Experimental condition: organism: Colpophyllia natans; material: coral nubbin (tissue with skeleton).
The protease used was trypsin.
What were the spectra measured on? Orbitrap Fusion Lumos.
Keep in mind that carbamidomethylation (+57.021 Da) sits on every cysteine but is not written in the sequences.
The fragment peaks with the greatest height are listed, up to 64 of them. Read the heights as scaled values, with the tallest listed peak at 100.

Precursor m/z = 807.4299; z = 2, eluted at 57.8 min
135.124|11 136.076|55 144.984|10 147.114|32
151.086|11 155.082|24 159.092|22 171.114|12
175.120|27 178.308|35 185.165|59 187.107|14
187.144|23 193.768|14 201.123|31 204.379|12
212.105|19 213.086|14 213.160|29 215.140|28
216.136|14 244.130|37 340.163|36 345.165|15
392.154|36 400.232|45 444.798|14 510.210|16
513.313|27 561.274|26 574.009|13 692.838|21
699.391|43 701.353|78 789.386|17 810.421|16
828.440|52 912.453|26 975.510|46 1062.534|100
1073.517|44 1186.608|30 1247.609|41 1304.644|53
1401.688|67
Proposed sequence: VLPGGQSFEWLRPQ
How sure: 0.99
Modifications: none
Calculated mass: 1612.8362 Da
Error: +5.6 ppm
Intensity explained: 58%
Cleavages seen: 10 of 13
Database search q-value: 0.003
Observed mass: 1612.845 Da
Termini: one end was not made by the enzyme
Explained peaks:
244.13  y2+
400.23  y3+
513.31  y4+
699.39  y5+
828.44  y6+
975.51  y7+
1062.53  y8+
1247.61  y10+
1304.64  y11+
1401.69  y12+
701.35  y12++
213.16  b2+
810.42  y6-H2O+
692.84  y12-NH3++
185.17  a2+
155.08  int PG
212.11  int PGG
340.16  int PGGQ
159.09  imm W